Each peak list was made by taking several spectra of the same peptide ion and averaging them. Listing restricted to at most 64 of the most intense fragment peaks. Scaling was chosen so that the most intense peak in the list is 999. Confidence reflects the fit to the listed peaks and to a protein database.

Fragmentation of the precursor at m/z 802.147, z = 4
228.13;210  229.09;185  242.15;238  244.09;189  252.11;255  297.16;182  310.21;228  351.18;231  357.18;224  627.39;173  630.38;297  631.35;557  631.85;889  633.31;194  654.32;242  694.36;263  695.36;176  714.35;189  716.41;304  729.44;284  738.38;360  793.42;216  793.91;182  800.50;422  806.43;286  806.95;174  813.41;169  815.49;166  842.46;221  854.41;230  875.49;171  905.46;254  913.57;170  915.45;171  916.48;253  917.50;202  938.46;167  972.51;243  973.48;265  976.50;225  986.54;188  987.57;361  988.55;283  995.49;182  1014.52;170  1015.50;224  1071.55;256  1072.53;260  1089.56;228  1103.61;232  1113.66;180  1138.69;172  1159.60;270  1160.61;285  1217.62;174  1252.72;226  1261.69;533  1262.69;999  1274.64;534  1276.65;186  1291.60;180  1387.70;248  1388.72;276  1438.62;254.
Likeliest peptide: AKGM(ox)NTAVGDEGGYAPN(deam)LGSNAEALAVIAEAVK
Posterior probability: 30%
Other possibilities: AKGM(ox)NTAVGDEGGYAPNLGSN(deam)AEALAVIAEAVK [25%]; none of these [45%]
Positional isomers that this scan does not fully resolve.
Identified fragments (best match): y8 800.50 | y6 630.38 | y7 729.44 | b15 1438.62 | y11 1113.66 | y18-H2O++ 875.49 | y9 913.57

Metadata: The biological source of the sample is Escherichia coli. Fragmentation: HCD.